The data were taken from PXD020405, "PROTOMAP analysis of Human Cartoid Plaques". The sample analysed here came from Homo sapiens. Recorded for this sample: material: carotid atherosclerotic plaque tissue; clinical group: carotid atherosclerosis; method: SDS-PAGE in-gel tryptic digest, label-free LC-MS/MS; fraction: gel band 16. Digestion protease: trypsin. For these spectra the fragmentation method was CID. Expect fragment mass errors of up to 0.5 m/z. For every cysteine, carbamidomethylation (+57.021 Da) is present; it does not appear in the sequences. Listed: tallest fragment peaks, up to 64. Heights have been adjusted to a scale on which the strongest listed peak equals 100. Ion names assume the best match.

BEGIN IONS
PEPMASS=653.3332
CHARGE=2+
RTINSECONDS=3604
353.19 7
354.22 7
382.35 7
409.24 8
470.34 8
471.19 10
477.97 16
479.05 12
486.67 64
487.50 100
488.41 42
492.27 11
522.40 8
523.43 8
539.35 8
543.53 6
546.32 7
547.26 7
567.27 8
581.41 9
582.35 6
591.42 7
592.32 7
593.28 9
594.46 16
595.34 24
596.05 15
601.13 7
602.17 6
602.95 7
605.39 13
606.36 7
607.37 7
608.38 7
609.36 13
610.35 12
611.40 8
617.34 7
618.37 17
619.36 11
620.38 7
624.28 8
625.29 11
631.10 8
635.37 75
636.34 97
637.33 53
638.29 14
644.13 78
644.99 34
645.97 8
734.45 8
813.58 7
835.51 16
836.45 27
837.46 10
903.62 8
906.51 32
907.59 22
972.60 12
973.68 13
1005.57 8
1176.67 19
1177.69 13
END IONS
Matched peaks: 492.27 is y4, 605.39 is y5, 734.45 is y6, 835.51 is y7, 906.51 is y8, 1005.57 is y9, 471.19 is b5, 382.35 is b4-H2O, 644.13 is p-H2O²⁺, 907.59 is y8 iso1
Candidate peptides: {"KGN[+0.9840]VATEISTER": 0.80, "something else": 0.20}